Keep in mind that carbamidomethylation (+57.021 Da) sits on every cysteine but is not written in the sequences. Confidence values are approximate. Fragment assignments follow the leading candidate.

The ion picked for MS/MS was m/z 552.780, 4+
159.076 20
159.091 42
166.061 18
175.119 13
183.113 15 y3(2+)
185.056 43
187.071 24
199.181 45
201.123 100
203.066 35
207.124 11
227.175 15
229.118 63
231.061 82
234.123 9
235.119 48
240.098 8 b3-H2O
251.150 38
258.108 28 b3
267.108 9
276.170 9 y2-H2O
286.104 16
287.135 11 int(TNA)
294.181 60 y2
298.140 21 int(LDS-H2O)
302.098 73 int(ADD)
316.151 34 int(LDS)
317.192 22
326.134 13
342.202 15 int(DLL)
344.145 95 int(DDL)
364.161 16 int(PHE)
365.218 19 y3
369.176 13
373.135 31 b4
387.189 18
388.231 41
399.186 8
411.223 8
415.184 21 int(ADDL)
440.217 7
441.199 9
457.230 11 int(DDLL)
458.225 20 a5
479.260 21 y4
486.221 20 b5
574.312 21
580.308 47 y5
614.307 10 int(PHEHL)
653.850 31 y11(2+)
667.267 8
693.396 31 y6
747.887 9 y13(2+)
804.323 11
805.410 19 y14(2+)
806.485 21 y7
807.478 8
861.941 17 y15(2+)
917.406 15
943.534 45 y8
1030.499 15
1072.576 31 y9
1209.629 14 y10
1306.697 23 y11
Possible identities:
- AADDLLDSTPHEHLLTNAFK (0.99)
PTMs: none
Elemental formula: C97H150N26O33
Theoretical neutral mass: 2207.0859 Da
Bond coverage: 15 of 19
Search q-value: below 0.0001
From protein: Uncharacterized protein (LtaPh_1612200, A0A640KCQ4)
Neutral mass: 2207.091 Da
Order taken from the database: A1-D3, S8-T9, F19-K20

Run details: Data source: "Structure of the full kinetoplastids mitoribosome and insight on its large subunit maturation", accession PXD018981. Species in the dataset: Leishmania tarentolae and Trypanosoma cruzi cruzi. Proteins were proteolysed with trypsin. Fragment spectra were generated by HCD and measured on Q Exactive.